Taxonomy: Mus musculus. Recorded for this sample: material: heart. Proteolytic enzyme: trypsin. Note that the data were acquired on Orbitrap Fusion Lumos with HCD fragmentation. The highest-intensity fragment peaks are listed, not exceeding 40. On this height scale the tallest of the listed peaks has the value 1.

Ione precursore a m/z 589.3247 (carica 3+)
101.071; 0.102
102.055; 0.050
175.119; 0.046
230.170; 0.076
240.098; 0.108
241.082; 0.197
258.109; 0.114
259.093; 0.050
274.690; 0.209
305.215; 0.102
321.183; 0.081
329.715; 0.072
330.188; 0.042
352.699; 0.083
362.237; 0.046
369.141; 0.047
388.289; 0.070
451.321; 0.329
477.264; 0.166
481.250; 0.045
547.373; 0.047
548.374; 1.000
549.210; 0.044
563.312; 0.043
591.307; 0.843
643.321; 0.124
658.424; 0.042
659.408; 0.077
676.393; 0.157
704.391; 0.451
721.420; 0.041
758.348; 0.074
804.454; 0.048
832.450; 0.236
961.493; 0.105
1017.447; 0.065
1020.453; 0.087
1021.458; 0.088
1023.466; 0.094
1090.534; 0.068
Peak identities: 101.071 = immonium Q, 102.055 = immonium E, 240.098 = int(QE-18), 241.082 = int(EE-18), 258.109 = int(QE), 259.093 = int(EE), 274.690 = y2^2, 305.215 = intact tag, 362.237 = b1, 451.321 = y1, 477.264 = b2, 548.374 = y2, 563.312 = a3, 591.307 = b3, 658.424 = y3-18, 659.408 = y3-17, 676.393 = a4, 704.391 = b4, 804.454 = a5, 832.450 = b5, 961.493 = b6, 1090.534 = b7
Assignment: (+304.21)-GDNLQEEQPK(+304.21)
Match probability: 99%
Modified residues: a TMTpro tag on the N-terminus and a TMTpro tag on K10
Chemical formula: C63[13C]14H126N16[15N]4O26
Calculated monoisotopic mass: 1764.9503 Da
Mass error: +1.1 ppm
Share of listed intensity explained: 79%
Bonds covered: 9 of 9
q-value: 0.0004
Source protein: Xin actin-binding repeat-containing protein 1 (Xirp1, O70373)
Neutral mass: 1764.952 Da
Residues whose order the peaks leave open: none